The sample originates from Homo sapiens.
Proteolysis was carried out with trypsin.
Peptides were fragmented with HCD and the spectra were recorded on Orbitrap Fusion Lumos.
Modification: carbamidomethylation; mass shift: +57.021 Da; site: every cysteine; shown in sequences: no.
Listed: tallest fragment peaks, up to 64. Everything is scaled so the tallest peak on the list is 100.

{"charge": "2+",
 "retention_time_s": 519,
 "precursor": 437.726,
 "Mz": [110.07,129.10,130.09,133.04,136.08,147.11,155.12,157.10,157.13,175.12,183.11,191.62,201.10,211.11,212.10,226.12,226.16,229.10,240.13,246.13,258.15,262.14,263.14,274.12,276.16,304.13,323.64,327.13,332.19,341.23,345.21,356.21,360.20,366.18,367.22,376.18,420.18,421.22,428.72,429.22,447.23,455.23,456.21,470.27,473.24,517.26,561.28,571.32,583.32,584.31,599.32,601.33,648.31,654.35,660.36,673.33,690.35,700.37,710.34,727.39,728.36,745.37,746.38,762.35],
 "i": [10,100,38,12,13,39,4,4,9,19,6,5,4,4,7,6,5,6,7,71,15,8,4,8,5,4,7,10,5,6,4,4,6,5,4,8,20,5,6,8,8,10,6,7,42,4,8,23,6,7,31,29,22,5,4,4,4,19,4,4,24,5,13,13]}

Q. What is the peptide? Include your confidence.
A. CIKPNDK (confident)

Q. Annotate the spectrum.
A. y_1-H2O at 129.10, a_2 at 246.13, y_4 at 473.24, y_1 at 147.11, y_1-NH3 at 130.09, y_5 at 601.33, a_1 at 133.04, y_4-H2O at 455.23, internal PND at 327.13, precursor-NH3++ at 429.22, b_2 at 274.12, y_2 at 262.14, y_3 at 376.18, y_5-NH3 at 584.31, y_5-H2O at 583.32, y_4-NH3 at 456.21, precursor-H2O++ at 428.72

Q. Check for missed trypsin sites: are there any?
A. Missed sites: 0.